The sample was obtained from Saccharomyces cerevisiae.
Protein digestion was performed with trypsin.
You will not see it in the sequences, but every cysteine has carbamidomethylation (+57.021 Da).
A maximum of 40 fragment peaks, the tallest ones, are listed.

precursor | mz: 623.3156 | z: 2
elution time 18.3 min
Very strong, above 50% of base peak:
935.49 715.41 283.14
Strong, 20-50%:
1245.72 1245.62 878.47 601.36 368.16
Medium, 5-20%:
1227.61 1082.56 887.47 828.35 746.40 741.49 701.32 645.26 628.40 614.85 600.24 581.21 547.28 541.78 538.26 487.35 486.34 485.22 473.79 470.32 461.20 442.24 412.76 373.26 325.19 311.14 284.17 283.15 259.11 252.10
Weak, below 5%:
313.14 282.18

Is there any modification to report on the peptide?
No modifications to list.

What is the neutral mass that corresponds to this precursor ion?
From (m/z − 1.00728) × 2 we get 1244.617 Da.

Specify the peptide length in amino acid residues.
Peptide length = 10 residues.

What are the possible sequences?
YFGYNDLVVR
Probability: 0.99

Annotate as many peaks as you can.
a2 at 283.14, b2 at 311.14, b3 at 368.16, y3 at 373.26, y4 at 486.34, y9(2+) at 541.78, y5 at 601.36, b5 at 645.26, y6 at 715.41, y7 at 878.47, y8 at 935.49, y9 at 1082.56, precursor at 1245.62